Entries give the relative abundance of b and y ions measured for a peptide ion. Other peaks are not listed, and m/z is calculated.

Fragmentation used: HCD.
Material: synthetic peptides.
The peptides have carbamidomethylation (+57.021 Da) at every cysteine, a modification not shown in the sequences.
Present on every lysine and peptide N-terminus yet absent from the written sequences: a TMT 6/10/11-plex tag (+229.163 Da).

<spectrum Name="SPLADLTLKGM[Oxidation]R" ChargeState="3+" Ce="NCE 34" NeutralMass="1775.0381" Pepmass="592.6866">
<masses>175.12 317.20 532.33 699.44 713.40</masses>
<heights>17 33 100 17 67</heights>
<label>"y(1)" "b(1)" "y(7)^2" "b(9)^2" "b(5)"</label>
</spectrum>

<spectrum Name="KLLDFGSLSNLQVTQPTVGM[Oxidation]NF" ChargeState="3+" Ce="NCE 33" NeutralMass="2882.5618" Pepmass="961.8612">
<masses>166.09 280.13 407.30 427.16 464.82 484.19 538.35 566.86 583.25 587.43 610.38 666.92 700.51 710.43 767.46 781.35 813.60 824.00 888.03 928.62 937.56 988.09 1052.11 1075.69 1132.71 1219.75 1332.83 1419.86 1533.90 1646.99</masses>
<heights>3 22 2 6 15 7 2 3 4 6 12 20 2 18 74 43 4 68 100 18 37 17 13 3 2 5 6 3 3 3</heights>
<label>"y(1)" "y(2)" "b(3)^2" "y(3)" "b(4)^2" "y(4)" "b(5)^2" "b(6)^2" "y(5)" "b(1)" "b(7)^2" "b(8)^2" "b(2)" "b(9)^2" "b(10)^2" "y(7)" "b(3)" "b(11)^2" "b(12)^2" "b(4)" "b(13)^2" "b(14)^2" "b(15)^2" "b(5)" "b(6)" "b(7)" "b(8)" "b(9)" "b(10)" "b(11)"</label>
</spectrum>

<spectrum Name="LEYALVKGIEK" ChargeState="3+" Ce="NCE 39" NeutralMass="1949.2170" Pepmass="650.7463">
<masses>343.25 376.28 472.30 505.32 516.84 566.38 618.40 622.92 635.36 638.41 658.44 666.92 675.42 706.40 723.46 739.97 787.98 804.49 819.48 918.55 1032.68 1131.75 1244.83 1315.87</masses>
<heights>60 60 68 43 47 29 14 32 36 56 38 25 100 51 17 43 18 49 48 28 15 6 2 3</heights>
<label>"b(1)" "y(1)" "b(2)" "y(2)" "y(5)^2" "y(6)^2" "y(3)" "y(7)^2" "b(3)" "b(7)^2" "y(8)^2" "b(8)^2" "y(4)" "b(4)" "b(9)^2" "y(9)^2" "b(10)^2" "y(10)^2" "b(5)" "b(6)" "y(5)" "y(6)" "y(7)" "y(8)"</label>
</spectrum>

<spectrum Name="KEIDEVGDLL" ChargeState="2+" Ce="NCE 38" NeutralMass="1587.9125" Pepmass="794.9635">
<masses>132.10 245.19 537.32 586.85 587.43 615.36 672.87 716.47 729.42 829.55 944.58 1073.62 1172.69 1344.74</masses>
<heights>1 5 41 14 2 9 100 3 5 1 5 4 1 3</heights>
<label>"y(1)" "y(2)" "b(5)^2" "b(6)^2" "b(1)" "b(7)^2" "b(8)^2" "b(2)" "b(9)^2" "b(3)" "b(4)" "b(5)" "b(6)" "b(8)"</label>
</spectrum>

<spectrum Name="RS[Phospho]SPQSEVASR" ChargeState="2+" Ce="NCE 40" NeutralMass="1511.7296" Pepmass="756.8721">
<masses>175.12 262.15 333.19 386.27 432.26 541.25 590.78 648.33 873.44 960.47</masses>
<heights>100 20 13 72 49 14 8 10 50 42</heights>
<label>"y(1)" "y(2)" "y(3)" "b(1)" "y(4)" "b(7)^2" "b(8)^2" "y(6)" "y(8)" "y(9)"</label>
</spectrum>

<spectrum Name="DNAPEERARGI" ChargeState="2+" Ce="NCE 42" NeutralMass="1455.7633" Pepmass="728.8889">
<masses>189.12 345.20 351.21 416.26 459.24 464.25 499.77 521.26 530.28 556.79 572.36 627.33 634.83 663.34 701.41 756.37 885.42 927.50 998.54 1112.55</masses>
<heights>7 69 8 30 76 14 13 9 94 100 15 11 20 20 28 51 42 19 9 25</heights>
<label>"y(2)" "b(1)" "y(6)^2" "y(4)" "b(2)" "y(8)^2" "y(9)^2" "b(7)^2" "b(3)" "y(10)^2" "y(5)" "b(4)" "b(9)^2" "b(10)^2" "y(6)" "b(5)" "b(6)" "y(8)" "y(9)" "b(8)"</label>
</spectrum>

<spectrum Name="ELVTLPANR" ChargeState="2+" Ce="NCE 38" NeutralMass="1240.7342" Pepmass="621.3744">
<masses>175.12 229.13 289.16 359.21 457.25 472.30 570.34 571.37 671.38 672.41 770.45 785.50 882.55 883.54 953.59</masses>
<heights>87 5 7 100 46 63 15 50 33 77 25 44 2 34 5</heights>
<label>"y(1)" "y(4)^2" "y(2)" "b(1)" "y(4)" "b(2)" "y(5)" "b(3)" "y(6)" "b(4)" "y(7)" "b(5)" "b(6)" "y(8)" "b(7)"</label>
</spectrum>

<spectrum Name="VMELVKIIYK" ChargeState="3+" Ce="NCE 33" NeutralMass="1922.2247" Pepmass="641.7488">
<masses>329.24 539.34 561.89 579.87 636.41 652.42 667.96 692.95 798.00</masses>
<heights>50 50 25 75 100 50 25 75 50</heights>
<label>"b(1)" "y(2)" "y(5)^2" "b(6)^2" "b(7)^2" "y(3)" "y(7)^2" "b(8)^2" "y(9)^2"</label>
</spectrum>

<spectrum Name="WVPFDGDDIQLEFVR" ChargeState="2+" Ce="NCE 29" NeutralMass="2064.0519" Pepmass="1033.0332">
<masses>416.25 515.32 874.47 904.53 1019.55 1161.54 1191.60 1550.75 1649.82</masses>
<heights>50 100 30 20 10 10 40 70 10</heights>
<label>"b(1)" "b(2)" "b(5)" "y(7)" "y(8)" "b(8)" "y(10)" "y(13)" "y(14)"</label>
</spectrum>

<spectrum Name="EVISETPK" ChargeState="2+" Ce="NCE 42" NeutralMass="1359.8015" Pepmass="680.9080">
<masses>359.21 376.28 458.28 473.33 571.37 574.38 658.40 703.42 787.44 790.45 888.49 903.53 1002.60</masses>
<heights>100 23 62 82 23 13 14 4 16 12 8 4 2</heights>
<label>"b(1)" "y(1)" "b(2)" "y(2)" "b(3)" "y(3)" "b(4)" "y(4)" "b(5)" "y(5)" "b(6)" "y(6)" "y(7)"</label>
</spectrum>

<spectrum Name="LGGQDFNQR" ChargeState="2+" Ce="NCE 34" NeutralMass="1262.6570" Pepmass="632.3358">
<masses>175.12 303.18 343.25 400.28 417.22 457.30 564.29 585.36 679.32 700.38 807.37 847.45 864.40 921.42 961.49 1089.55</masses>
<heights>26 5 33 8 5 8 90 11 4 100 2 17 5 40 15 12</heights>
<label>"y(1)" "y(2)" "b(1)" "b(2)" "y(3)" "b(3)" "y(4)" "b(4)" "y(5)" "b(5)" "y(6)" "b(6)" "y(7)" "y(8)" "b(7)" "b(8)"</label>
</spectrum>